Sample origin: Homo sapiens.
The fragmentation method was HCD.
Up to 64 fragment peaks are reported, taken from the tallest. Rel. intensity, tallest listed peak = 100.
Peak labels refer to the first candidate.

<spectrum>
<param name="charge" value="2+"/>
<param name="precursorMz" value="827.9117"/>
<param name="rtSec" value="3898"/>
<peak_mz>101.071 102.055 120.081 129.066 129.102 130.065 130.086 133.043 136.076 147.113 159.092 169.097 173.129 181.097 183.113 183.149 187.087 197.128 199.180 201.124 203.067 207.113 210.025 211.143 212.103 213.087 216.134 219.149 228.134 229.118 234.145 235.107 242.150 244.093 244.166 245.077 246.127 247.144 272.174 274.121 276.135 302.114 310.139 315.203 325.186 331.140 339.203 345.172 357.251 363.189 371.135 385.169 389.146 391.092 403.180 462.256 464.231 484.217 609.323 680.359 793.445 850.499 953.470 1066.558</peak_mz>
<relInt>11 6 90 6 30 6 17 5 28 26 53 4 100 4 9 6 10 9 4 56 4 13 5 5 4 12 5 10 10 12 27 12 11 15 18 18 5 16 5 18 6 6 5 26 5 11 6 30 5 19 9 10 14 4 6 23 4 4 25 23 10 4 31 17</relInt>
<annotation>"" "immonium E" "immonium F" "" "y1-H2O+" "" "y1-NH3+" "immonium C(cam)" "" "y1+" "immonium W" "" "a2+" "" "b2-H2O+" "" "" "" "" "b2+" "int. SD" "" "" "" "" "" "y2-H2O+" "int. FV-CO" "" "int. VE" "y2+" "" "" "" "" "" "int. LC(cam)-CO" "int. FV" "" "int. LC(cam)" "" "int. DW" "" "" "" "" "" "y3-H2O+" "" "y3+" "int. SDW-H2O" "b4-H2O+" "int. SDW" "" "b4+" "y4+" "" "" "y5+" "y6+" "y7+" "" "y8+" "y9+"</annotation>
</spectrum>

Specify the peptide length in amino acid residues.
14 residues long.

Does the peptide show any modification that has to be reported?
Yes, the peptide carries carbamidomethylation on C7.

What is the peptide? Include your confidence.
SLSDWLC(cam)LAFVESK
Confidence: 0.99

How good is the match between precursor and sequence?
Computed m/z 827.9109, giving +1.0 ppm error.

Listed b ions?
b2 and b4.